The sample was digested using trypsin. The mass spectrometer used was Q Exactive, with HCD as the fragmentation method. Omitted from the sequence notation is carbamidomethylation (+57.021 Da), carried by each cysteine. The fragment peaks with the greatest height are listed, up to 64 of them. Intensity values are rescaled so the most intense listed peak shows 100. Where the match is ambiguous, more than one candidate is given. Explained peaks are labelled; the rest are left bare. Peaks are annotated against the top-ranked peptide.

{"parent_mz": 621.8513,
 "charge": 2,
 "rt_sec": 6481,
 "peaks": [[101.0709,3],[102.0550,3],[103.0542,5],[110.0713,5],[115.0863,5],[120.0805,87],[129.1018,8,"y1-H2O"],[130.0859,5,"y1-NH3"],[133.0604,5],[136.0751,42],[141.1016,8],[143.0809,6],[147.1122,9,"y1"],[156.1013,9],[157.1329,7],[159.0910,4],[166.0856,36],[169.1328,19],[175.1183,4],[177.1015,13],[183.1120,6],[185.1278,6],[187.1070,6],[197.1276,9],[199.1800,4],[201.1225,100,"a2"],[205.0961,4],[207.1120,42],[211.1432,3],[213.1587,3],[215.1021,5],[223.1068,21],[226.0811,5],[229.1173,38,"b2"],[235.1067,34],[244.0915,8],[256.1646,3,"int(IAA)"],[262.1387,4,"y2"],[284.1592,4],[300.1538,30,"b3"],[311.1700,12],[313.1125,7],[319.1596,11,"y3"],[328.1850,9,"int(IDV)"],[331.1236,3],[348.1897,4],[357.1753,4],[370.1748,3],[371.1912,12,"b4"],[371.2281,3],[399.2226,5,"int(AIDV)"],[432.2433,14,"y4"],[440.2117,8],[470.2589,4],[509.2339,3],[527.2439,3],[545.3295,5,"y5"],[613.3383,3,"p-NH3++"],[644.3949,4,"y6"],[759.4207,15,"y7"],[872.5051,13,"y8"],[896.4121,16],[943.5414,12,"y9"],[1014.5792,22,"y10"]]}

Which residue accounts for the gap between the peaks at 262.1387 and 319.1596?
Observed 57.0209, residue mass 57.0215, matched to glycine (G).

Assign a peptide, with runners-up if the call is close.
#1 DIAAIDVILGDK 99%

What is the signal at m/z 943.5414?
Assignment for m/z 943.5414: y9, i.e. the last 9 residues (AIDVILGDK), charge 1+.

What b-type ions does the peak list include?
b2, b3 and b4.

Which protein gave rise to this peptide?
Cadmium-inducible lysosomal protein CDR-5, putative (Bm2383, A0A4E9F9R5), residues 220 to 231; it is shared, with other genes numbering 1.

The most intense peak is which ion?
At m/z 201.1225: a2, corresponding to the first 2 residues (DI), charge 1+, minus CO.